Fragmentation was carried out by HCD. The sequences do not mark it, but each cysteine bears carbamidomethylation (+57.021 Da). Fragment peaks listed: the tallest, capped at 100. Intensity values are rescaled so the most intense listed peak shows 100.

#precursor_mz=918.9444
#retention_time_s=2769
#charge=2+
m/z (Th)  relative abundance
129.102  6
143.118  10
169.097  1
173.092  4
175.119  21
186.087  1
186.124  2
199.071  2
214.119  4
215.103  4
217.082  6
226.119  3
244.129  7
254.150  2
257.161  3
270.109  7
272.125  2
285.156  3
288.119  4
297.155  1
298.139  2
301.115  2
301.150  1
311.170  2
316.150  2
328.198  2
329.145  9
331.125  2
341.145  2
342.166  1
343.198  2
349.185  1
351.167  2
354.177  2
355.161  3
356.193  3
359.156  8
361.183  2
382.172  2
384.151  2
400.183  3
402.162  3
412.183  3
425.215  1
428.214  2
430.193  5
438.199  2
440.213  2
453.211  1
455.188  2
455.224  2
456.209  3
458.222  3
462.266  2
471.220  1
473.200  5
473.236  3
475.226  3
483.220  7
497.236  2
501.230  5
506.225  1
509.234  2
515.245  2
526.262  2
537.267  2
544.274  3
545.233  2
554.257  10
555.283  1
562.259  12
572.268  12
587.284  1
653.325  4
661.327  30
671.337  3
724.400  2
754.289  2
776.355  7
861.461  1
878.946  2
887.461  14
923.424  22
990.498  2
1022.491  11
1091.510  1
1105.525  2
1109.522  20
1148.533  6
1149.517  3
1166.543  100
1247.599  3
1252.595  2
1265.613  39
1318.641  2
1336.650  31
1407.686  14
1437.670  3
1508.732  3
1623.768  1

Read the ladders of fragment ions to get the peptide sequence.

Precursor neutral mass is 1835.874 Da (m/z 918.9444, charge state 2+).

y series, C-terminal end first, starting from the mass of water plus a proton (19.018):
y1 175.119: +156.101 = R
y? 361.183: +186.064 = a gap, perhaps W, or A + D, or E + G
y? 475.226: +114.043 = N
y? 562.259: +87.033 = S
y? 661.327: +99.068 = V
y? 776.355: +115.028 = D
y? 923.424: +147.069 = F
y? 1022.491: +99.067 = V
y? 1109.522: +87.031 = S
y? 1166.543: +57.021 = G
y? 1265.613: +99.070 = V
y? 1336.650: +71.037 = A
y? 1407.686: +71.036 = A
y? 1508.732: +101.046 = T
y? 1623.768: +115.036 = D
What is left from the last y ion to MH+: 213.11 = a gap, perhaps G + R, or N + V

b series, read from the N-terminus, starting from a proton (1.007):
b? 214.119: +213.112 = a gap, perhaps G + R, or N + V
b? 329.145: +115.026 = D
b? 430.193: +101.048 = T
b? 501.230: +71.037 = A
b? 572.268: +71.038 = A
b? 671.337: +99.069 = V

Sequence with mass gaps: <213.112>DTAAVGSVFDVSN<186.064>R.

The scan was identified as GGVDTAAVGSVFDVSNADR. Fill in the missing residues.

GGV weighs 213.111, for the gap of 213.112.
AD weighs 186.064, for the gap of 186.064.
Whole peptide: calculated 1835.865 Da, measured 1835.874.

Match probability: 0.99
Explained peaks: y11 1166.543, y12 1265.613, y13 1336.650, y6 661.327, y8 923.424, y1 175.119, y10 1109.522, y14 1407.686, b7 572.268, y5 562.259, y9 1022.491, b7-18 554.257, b4 329.145, internal-DTAA 359.156, internal-DTA-18 270.109, internal-TAA 244.129, y7 776.355, b6-18 483.220, internal-DT 217.082, y11-18 1148.533, b6 501.230, b5 430.193, internal-DTA 288.119, b3 214.119, internal-VD 215.103, internal-TA 173.092, b8-18 653.325, y4 475.226, y15 1508.732, b5-18 412.183, y11-17 1149.517, internal-TAA-18 226.119, b8 671.337, a7 544.274, a6 473.236, y12-18 1247.599, a3 186.124, internal-GVD 272.125, internal-DT-18 199.071, y3 361.183, internal-NAD 301.115, internal-VDT-18 298.139, internal-VDT 316.150, y5-17 545.233, y13-18 1318.641, internal-TAAV 343.198, y16 1623.768, y10-18 1091.510, a4 301.150, internal-NA 186.087